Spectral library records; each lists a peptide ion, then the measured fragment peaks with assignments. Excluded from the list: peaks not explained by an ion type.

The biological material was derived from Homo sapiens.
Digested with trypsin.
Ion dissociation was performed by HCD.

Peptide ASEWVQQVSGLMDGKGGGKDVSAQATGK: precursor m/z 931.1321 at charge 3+
1110.063(100) = y(23)²⁺
474.201(96) = b(4)
1101.553(95) = y(12)-NH3
982.003(92) = y(21)²⁺
159.092(67) = imm W
1046.033(56) = y(22)²⁺
270.110(54) = b(3)-H2O
573.270(53) = b(5)
288.121(53) = b(3)
1159.598(49) = y(24)²⁺
446.206(48) = a(4)
888.953(46) = y(19)²⁺
1037.524(40) = y(22)-NH3²⁺
680.866(35) = y(15)²⁺
545.275(29) = a(5)
803.900(27) = y(17)²⁺
1175.605(25) = y(13)
376.221(24) = y(4)
403.163(23) = internal-SEW
761.419(23) = y(8)
316.131(22) = internal-EW
305.183(22) = y(3)
356.195(21) = internal-VQQ
829.388(21) = b(7)
662.349(19) = y(7)
1101.059(18) = y(23)-H2O²⁺
928.457(18) = b(8)
835.427(17) = y(25)³⁺
876.446(17) = y(9)
204.135(15) = y(2)
701.332(14) = b(6)
1252.637(14) = y(25)²⁺
129.103(14) = y(1)-H2O
141.067(13) = b(2)-H2O
1360.721(13) = y(15)
P(correct): 99%

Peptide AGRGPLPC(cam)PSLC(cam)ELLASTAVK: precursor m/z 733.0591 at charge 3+
552.325(100) = b(6)
1091.577(67) = y(10)
809.410(59) = b(8)
689.419(52) = y(7)
576.335(45) = y(6)
694.877(43) = y(13)²⁺
931.547(39) = y(9)
1388.746(34) = y(13)
258.091(33) = internal-PC(cam)
405.208(32) = b(8)²⁺
802.504(32) = y(8)
505.298(25) = y(5)
823.920(21) = y(15)²⁺ isotope
993.494(19) = b(10)
1204.661(19) = y(11)
698.330(18) = b(13)²⁺
1106.578(18) = b(11)
754.873(18) = b(14)²⁺
230.096(18) = internal-PC(cam)-CO
147.113(16) = y(1)
488.245(14) = b(10)-H2O²⁺
524.331(14) = a(6)
823.417(14) = y(15)²⁺
544.788(13) = b(11)-H2O²⁺
497.250(13) = b(10)²⁺
781.416(13) = a(8)
101.071(12) = a(2)
325.193(12) = b(7)²⁺
633.808(11) = b(12)²⁺
P(correct): 99%

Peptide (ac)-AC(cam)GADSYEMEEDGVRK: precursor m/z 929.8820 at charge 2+
1457.616(100) = y(12)
459.303(99) = y(4)
1092.499(90) = y(9)
1585.679(89) = y(14)
1342.593(82) = y(11)
963.456(80) = y(8)
1255.562(65) = y(10)
331.106(62) = b(3)
274.084(50) = b(2)
832.413(48) = y(7)
256.074(46) = b(2)-H2O
920.879(42) = precursor-H2O²⁺
517.171(41) = b(5)
703.371(37) = y(6)
574.329(30) = y(5)
586.192(30) = b(6)-H2O
313.095(28) = b(3)-H2O
289.097(27) = internal-C(cam)GA
402.144(26) = b(4)
1528.663(24) = y(13)
246.090(22) = a(2)
404.121(22) = internal-C(cam)GAD
303.214(18) = y(2)
604.205(17) = b(6)
1567.659(15) = y(14)-H2O
1074.488(15) = y(9)-H2O
499.159(14) = b(5)-H2O
873.357(14) = y(15)²⁺
896.312(14) = b(8)
P(correct): 99%